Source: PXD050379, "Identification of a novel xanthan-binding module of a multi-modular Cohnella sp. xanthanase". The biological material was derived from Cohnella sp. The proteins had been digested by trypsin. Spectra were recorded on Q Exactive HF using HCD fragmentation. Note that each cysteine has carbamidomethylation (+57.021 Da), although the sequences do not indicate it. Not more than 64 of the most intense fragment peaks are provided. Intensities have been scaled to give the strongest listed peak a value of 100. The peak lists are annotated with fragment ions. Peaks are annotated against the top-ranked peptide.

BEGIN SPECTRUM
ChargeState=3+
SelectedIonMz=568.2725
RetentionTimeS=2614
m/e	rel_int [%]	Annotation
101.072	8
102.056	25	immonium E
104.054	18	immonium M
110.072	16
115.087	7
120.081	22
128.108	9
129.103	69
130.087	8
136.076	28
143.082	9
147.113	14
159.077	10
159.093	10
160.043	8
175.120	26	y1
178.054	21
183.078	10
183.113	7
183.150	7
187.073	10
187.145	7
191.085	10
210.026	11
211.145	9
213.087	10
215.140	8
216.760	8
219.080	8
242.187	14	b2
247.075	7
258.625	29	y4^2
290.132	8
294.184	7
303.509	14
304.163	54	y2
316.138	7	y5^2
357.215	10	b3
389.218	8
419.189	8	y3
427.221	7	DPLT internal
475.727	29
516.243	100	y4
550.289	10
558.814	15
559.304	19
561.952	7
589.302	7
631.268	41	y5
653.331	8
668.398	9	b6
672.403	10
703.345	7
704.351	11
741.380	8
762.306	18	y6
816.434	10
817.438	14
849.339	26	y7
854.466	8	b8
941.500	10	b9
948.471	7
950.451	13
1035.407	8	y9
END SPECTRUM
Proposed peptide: IKDPLTGESMDPDER, confident, 99%
Chemical formula: C70H115N19O28S
Monoisotopic mass: 1701.7880 Da
Precursor mass error: +4.5 ppm
Bond coverage: 10 of 14
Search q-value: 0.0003
Residues whose order the peaks leave open: I1-K2, P4-T6, G7-E8